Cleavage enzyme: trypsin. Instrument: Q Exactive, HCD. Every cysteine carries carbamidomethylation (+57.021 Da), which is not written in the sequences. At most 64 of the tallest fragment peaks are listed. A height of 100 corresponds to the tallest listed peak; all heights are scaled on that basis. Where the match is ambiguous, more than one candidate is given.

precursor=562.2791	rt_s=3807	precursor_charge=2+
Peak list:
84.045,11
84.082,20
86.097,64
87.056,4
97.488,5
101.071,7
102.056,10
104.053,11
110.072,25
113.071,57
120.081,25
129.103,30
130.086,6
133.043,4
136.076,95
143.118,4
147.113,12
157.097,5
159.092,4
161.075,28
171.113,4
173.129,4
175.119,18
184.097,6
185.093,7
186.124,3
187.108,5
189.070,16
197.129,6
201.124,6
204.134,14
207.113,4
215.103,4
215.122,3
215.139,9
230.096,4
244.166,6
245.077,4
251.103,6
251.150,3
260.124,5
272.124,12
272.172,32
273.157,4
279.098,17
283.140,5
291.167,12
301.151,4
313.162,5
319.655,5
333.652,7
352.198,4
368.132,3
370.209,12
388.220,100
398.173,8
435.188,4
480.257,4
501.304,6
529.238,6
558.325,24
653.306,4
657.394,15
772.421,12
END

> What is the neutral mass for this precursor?
The m/z less the proton mass (1.00728), all multiplied by 2, is 1122.544 Da.

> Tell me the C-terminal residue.
Lysine [K].

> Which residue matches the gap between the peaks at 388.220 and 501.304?
The residue mass of leucine or isoleucine (L/I) is 113.084, which matches the gap of 113.084.

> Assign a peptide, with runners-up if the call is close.
1. GMYDVGLPSGK (99%)

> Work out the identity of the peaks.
{"y1+": 147.113, "y2+": 204.134, "y3+": 291.167, "y4+": 388.220, "y5+": 501.304, "y6+": 558.325, "y7+": 657.394, "y8+": 772.421, "b2+": 189.070, "y1-H2O+": 129.103, "y1-NH3+": 130.086, "y2-H2O+": 186.124, "y2-NH3+": 187.108, "y3-H2O+": 273.157, "y4-H2O+": 370.209, "a2+": 161.075, "int GL-CO": 143.118, "int VG": 157.097, "int GL": 171.113, "int PS": 185.093, "int DV": 215.103, "int YD-CO": 251.103, "int DVG": 272.124, "int YD": 279.098, "int YDVG": 435.188, "imm. K-NH3": 84.082, "imm. L/I": 86.097, "imm. M": 104.053, "imm. Y": 136.076}

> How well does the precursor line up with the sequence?
From the calculated m/z, 562.2762, an error of +5.1 ppm follows.

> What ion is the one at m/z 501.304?
m/z 501.304, ion y5+, the last 5 residues (LPSGK), charge 1+.